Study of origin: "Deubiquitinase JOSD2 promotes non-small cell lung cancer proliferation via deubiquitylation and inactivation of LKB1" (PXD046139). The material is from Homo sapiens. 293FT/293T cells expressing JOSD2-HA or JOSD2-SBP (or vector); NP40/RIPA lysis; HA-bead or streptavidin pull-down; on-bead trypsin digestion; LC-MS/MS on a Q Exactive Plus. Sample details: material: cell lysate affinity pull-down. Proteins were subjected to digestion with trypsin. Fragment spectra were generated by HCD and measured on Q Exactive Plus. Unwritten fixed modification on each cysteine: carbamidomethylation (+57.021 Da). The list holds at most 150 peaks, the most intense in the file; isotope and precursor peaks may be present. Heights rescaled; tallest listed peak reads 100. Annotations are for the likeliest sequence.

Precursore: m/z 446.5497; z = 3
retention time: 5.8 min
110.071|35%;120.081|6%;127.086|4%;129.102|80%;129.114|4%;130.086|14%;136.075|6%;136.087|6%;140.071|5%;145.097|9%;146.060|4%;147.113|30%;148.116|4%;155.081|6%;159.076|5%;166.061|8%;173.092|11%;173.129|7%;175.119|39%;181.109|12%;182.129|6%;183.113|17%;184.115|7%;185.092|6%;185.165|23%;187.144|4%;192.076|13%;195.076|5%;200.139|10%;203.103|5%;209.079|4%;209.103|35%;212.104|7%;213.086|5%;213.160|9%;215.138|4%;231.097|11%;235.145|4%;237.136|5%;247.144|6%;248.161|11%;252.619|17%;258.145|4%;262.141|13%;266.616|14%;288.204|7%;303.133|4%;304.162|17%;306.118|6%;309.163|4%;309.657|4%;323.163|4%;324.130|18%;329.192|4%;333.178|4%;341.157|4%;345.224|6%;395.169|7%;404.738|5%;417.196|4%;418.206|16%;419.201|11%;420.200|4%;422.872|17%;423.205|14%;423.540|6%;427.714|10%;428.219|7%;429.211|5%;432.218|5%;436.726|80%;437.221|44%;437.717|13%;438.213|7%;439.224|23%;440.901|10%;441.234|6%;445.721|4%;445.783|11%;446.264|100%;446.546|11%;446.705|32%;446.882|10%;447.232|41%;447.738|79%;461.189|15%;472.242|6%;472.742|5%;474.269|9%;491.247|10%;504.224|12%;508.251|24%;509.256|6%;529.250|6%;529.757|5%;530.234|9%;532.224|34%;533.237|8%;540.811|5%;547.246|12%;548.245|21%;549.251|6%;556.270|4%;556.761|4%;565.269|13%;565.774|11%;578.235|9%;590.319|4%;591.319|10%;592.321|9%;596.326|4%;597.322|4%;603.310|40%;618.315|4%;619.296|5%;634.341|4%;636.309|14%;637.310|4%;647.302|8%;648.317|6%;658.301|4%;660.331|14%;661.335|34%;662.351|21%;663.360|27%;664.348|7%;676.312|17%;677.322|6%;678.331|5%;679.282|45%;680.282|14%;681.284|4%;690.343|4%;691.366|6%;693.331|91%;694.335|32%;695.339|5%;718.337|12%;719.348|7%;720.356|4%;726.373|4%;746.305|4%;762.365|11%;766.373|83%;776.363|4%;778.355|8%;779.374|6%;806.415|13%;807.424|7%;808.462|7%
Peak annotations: y1+ +R at 175.119 | y2+ +E at 304.162 | y4+ +GF at 508.251 | y5+ +Q at 636.309 | y6+ +G at 693.331 | y7+ +I at 806.415 | y8++ +H at 472.242 | y10++ +AD at 565.269 | y11+++ +H at 422.872 | b2+ +AH at 209.103 | b4+ +AD at 395.169 | b5+ +H at 532.224 | b5++ at 266.616 | y5-H2O++ at 309.657 | y10-H2O++ at 556.270 | y10-NH3++ at 556.761 | a2+ at 181.109 | prec+++ at 446.546 | HAD internal at 324.130 | HADH internal at 461.189 | imm. H at 110.071 | imm. F at 120.081 | imm. R at 129.114 | y11+++ 13C at 423.205 | y11+++ 13C2 at 423.540 | prec+++ 13C at 446.882 | y8++ 13C at 472.742 | y4+ 13C at 509.256 | y10++ 13C at 565.774 | y5+ 13C at 637.310 | y6+ 13C at 694.335 | y6+ 13C2 at 695.339 | y7+ 13C at 807.424
Top hit: AHADHIGQGFER
Confidence: almost certain
PTMs: none
Molecular formula: C57H84N20O18
Intensity explained: 26%
Cleavages seen: 9 of 11
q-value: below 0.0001
Organism: Homo sapiens